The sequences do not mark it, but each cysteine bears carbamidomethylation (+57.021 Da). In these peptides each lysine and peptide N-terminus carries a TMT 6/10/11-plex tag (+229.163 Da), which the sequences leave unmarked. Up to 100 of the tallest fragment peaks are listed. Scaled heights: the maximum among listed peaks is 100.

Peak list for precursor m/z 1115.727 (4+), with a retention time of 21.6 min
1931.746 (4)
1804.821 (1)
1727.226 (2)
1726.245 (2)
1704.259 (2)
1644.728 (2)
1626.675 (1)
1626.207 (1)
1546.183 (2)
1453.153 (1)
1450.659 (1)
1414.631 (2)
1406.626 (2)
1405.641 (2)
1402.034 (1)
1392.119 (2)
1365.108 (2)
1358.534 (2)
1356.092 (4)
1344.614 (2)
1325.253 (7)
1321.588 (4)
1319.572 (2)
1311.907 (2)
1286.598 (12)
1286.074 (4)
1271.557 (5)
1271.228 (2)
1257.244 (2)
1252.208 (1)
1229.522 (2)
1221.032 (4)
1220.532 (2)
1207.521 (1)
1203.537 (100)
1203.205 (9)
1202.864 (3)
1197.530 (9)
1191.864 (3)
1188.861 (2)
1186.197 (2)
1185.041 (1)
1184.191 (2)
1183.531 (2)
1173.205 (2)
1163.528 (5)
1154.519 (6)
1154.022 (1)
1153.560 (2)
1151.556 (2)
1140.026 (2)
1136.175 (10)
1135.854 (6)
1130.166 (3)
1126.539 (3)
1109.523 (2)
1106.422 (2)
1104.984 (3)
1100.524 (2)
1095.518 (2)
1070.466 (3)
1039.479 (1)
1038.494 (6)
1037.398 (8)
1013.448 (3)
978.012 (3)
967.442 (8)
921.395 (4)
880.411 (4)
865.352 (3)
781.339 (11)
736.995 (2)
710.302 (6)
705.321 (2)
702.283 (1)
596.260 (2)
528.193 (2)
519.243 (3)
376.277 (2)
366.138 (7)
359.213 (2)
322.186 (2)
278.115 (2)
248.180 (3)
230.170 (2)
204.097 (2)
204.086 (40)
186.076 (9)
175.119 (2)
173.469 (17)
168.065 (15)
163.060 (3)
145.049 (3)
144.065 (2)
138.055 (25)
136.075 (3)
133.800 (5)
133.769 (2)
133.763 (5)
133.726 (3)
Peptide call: no peptide assigned
Neutral mass: 4458.879 Da

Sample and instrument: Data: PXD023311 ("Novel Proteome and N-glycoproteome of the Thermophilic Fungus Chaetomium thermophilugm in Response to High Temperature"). Sample origin: Thermochaetoides thermophila. Protein digestion was performed with trypsin. MS/MS on Q Exactive Plus, fragmentation by HCD.